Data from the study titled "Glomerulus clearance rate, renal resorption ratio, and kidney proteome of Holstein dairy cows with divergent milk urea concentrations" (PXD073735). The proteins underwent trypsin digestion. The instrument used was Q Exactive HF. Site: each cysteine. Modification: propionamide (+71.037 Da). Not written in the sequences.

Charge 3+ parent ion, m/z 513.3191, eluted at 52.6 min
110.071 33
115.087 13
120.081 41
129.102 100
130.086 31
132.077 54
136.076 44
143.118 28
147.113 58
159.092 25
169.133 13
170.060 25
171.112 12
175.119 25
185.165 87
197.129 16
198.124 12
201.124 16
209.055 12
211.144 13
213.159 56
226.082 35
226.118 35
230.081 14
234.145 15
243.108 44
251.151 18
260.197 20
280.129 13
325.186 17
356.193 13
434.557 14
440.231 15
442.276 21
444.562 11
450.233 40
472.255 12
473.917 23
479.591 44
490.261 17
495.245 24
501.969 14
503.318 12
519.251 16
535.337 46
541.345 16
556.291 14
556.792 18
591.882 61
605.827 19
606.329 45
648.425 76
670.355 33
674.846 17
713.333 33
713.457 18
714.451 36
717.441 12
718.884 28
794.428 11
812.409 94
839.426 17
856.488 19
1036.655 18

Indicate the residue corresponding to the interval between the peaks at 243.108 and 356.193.
Delta = 113.085; match: leucine or isoleucine (L/I) (residue mass 113.084).

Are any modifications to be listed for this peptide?
None to report.

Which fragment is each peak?
y1 +K (147.113) | y2 +I (260.197) | y5 +GSV (503.318) | y7 +PL (713.457) | y10^2 +TRV (535.337) | y11^2 +I (591.882) | y12^2 +L (648.425) | b2 +NQ (243.108) | b3 +L (356.193) | y1-18 (129.102) | y1-17 (130.086) | b2-17 (226.082)

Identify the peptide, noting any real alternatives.
NQLITRVPLGSVIK (confident, 99%)

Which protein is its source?
Amine oxidase [flavin-containing] B (MAOB, P56560), residues 283 to 296.